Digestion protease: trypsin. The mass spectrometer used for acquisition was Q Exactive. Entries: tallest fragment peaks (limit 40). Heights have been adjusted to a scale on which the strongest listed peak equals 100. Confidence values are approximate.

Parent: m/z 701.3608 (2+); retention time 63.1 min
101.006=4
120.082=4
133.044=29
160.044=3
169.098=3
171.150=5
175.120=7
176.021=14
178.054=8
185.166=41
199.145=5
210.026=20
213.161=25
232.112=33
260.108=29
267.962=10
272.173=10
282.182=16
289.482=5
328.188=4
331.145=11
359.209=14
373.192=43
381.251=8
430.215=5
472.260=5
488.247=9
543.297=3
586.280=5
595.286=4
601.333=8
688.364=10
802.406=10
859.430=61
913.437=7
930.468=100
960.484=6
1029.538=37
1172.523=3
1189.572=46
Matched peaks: imm. C(cam) 133.044; y1 175.120; a2 185.166; b2 213.161; VC[+57.0215]-CO internal 232.112; VC[+57.0215] internal 260.108; y2 272.173; C[+57.0215]VA internal 331.145; y3 359.209; b3 373.192; y8 2+ 430.215; b4 472.260; y4 488.247; b5 543.297; y11-H2O 2+ 586.280; y11 2+ 595.286; y5 601.333; y6 688.364; y7 802.406; y8 859.430; y9-NH3 913.437; y9 930.468; y10 1029.538; y11 1189.572
Ranking:
  IVC[+57.0215]VAGNSIESPR [almost certain]
PTMs: carbamidomethylation on C3
Molecular formula: C58H100N18O20S
Monoisotopic mass: 1400.7082 Da
Precursor mass error: -0.8 ppm
Matched intensity: 82%
Cleavages seen: 11 of 12
Neutral mass: 1400.707 Da